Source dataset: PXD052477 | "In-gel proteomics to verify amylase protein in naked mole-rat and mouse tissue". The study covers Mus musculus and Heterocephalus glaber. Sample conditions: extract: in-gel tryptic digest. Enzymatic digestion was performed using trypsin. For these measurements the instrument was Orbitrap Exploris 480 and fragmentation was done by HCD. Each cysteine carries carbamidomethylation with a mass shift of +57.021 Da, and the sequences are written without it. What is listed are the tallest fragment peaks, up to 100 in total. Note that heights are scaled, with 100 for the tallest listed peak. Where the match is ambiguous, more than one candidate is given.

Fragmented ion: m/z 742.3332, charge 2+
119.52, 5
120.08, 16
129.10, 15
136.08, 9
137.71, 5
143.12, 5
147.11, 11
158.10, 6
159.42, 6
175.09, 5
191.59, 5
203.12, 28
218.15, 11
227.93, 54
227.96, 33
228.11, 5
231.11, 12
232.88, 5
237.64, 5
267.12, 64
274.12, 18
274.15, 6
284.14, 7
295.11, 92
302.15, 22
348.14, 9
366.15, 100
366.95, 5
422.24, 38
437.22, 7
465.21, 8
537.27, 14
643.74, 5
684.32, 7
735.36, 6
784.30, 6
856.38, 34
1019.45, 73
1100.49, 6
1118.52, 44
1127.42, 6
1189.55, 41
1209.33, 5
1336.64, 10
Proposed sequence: M(+15.99)FAVYDGFDGFAK 0.99
Monoisotopic mass: 1482.6490 Da | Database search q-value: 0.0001
Fragment assignments: b3 = 366.15, b2 = 295.11, y9 = 1019.45, a2 = 267.12, y10 = 1118.52, y11 = 1189.55, y4 = 422.24, y8 = 856.38, b3-CH4SO = 302.15, immonium F = 120.08, y1-H2O = 129.10, y5 = 537.27, b2-CH4SO = 231.11, y2 = 218.15, y1 = 147.11, y12 = 1336.64, immonium Y = 136.08, b3-H2O = 348.14, b4 = 465.21, a4 = 437.22, y6 = 684.32, y10-H2O = 1100.49